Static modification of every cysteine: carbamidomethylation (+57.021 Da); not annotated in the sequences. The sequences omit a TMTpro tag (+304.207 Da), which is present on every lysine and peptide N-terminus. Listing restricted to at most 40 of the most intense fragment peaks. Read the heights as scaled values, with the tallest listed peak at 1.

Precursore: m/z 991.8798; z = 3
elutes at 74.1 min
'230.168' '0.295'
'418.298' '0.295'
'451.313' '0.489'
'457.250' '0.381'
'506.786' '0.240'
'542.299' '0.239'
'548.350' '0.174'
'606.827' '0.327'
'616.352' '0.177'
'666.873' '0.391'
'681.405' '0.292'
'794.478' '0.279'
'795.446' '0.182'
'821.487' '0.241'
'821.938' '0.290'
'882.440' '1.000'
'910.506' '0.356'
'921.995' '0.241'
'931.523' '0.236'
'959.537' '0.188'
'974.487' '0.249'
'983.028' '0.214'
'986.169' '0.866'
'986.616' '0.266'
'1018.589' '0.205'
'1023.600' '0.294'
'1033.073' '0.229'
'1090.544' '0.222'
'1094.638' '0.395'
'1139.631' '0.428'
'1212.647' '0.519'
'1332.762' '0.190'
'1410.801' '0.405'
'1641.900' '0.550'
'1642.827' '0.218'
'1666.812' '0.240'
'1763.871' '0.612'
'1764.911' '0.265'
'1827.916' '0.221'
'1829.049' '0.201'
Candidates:
* LTLYDIAHTPGVAADLSHIETK (confidence 0.90)
Modifications: only the fixed ones; Chemical formula: C122[13C]14H219N29[15N]4O40; Theoretical neutral mass: 2972.6468 Da; Error: -9.8 ppm; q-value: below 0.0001; Precursor neutral mass: 2972.618 Da
Ions assigned:
* 451.313 = y1
* 681.405 = y3
* 1018.589 = y6
* 1641.900 = y13
* 418.298 = b1
* 910.506 = b5
* 1023.600 = b6
* 1094.638 = b7
* 616.352 = b8²⁺
* 1332.762 = b9
* 666.873 = b9²⁺
* 921.995 = b15²⁺

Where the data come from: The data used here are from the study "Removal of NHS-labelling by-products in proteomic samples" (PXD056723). Organisms in this study: Homo sapiens and Bos taurus. Recorded for this sample: strain: Expi293; material: cell line tryptic peptides; treatment: Tris quench. Cleavage enzyme: trypsin. Setup: Orbitrap Ascend, HCD.